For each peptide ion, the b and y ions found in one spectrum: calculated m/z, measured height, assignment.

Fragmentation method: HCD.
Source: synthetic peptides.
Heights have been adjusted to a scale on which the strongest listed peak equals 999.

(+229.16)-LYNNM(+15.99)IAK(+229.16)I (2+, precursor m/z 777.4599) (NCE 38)
343.25 | 999 b1 / 489.36 | 370 y2 / 506.32 | 420 b2 / 560.40 | 599 y3 / 620.36 | 260 b3
673.48 | 320 y4 / 711.91 | 170 b8 2+ / 734.40 | 370 b4 / 881.44 | 100 b5 / 994.52 | 50 b6
1048.60 | 60 y7 / 1065.56 | 40 b7 / 1211.67 | 70 y8

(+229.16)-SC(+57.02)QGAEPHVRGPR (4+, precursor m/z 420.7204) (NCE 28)
175.12 | 360 y1 / 241.15 | 20 y6 3+ / 243.15 | 30 y4 2+ / 272.17 | 70 y2 / 273.50 | 50 y7 3+
292.68 | 30 y5 2+ / 317.20 | 130 b1 / 329.19 | 70 y3 / 361.21 | 90 y6 2+ / 409.74 | 999 y7 2+
474.26 | 220 y8 2+ / 477.23 | 220 b2 / 509.78 | 270 y9 2+ / 538.29 | 599 y10 2+ / 602.32 | 30 y11 2+
605.29 | 40 b3 / 662.31 | 70 b4 / 733.35 | 20 b5

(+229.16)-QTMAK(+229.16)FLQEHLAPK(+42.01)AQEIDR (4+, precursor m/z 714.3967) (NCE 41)
120.08 | 130 immonium F / 175.12 | 360 y1 / 290.15 | 20 y2 / 358.23 | 110 b1 / 403.23 | 90 y3
451.24 | 20 y7 2+ / 459.28 | 80 b2 / 499.77 | 170 y8 2+ / 509.81 | 430 b5 2+ / 532.27 | 50 y4
558.31 | 140 b10 3+ / 583.34 | 480 b6 2+ / 590.32 | 40 b3 / 596.01 | 20 b11 3+ / 619.69 | 20 b12 3+
639.89 | 529 b7 2+ / 660.33 | 60 y5 / 661.35 | 70 b4 / 703.92 | 659 b8 2+ / 731.37 | 250 y6
768.44 | 999 b9 2+ / 836.97 | 130 b10 2+ / 893.51 | 40 b11 2+ / 901.47 | 160 y7 / 929.03 | 30 b12 2+
998.53 | 519 y8 / 1069.56 | 230 y9 / 1182.65 | 70 y10 / 1406.82 | 20 b8

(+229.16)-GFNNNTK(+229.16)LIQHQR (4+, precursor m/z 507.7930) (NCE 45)
175.12 | 709 y1 / 220.62 | 70 y3 2+ / 287.19 | 999 b1 / 303.18 | 330 y2 / 434.26 | 929 b2
440.24 | 509 y3 / 548.30 | 969 b3 / 568.30 | 669 y4 / 576.36 | 160 y7 2+ / 617.85 | 240 b7 2+
626.89 | 90 y8 2+ / 662.35 | 569 b4 / 674.39 | 40 b8 2+ / 681.38 | 380 y5 / 683.91 | 40 y9 2+
776.39 | 120 b5 / 794.46 | 250 y6 / 877.44 | 120 b6

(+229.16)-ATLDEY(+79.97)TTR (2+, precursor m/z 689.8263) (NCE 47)
175.12 | 999 y1 / 276.17 | 260 y2 / 301.21 | 529 b1 / 377.21 | 120 y3 / 402.26 | 500 b2
515.34 | 190 b3 / 620.24 | 120 y4 / 630.37 | 849 b4 / 749.29 | 200 y5 / 759.41 | 340 b5
864.31 | 40 y6 / 977.40 | 10 y7 / 1002.44 | 20 b6 / 1078.45 | 10 y8

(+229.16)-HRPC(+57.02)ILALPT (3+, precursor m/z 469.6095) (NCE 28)
217.12 | 470 y2 / 447.25 | 20 b5 2+ / 503.79 | 120 b6 2+ / 539.31 | 919 b7 2+ / 595.86 | 999 b8 2+
1077.62 | 40 b7

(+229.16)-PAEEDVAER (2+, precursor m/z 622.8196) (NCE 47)
175.12 | 999 y1 / 304.16 | 80 y2 / 327.22 | 20 b1 / 375.20 | 120 y3 / 398.26 | 150 b2
474.27 | 639 y4 / 527.30 | 210 b3 / 589.29 | 90 y5 / 656.35 | 130 b4 / 718.34 | 80 y6
771.37 | 759 b5 / 847.38 | 30 y7 / 870.44 | 80 b6 / 918.42 | 60 y8 / 941.48 | 40 b7

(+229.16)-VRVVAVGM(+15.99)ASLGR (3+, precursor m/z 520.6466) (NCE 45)
175.12 | 999 y1 / 232.14 | 230 y2 / 243.17 | 845 b2 2+ / 292.71 | 166 b3 2+ / 329.24 | 230 b1
342.24 | 295 b4 2+ / 345.22 | 333 y3 / 377.76 | 371 b5 2+ / 427.29 | 179 b6 2+ / 432.26 | 487 y4
455.81 | 653 b7 2+ / 485.34 | 64 b2 / 503.29 | 858 y5 / 529.32 | 166 b8 2+ / 564.84 | 26 b9 2+
584.41 | 51 b3 / 683.48 | 154 b4 / 707.35 | 51 y7 / 754.51 | 269 b5 / 853.58 | 64 b6
910.60 | 243 b7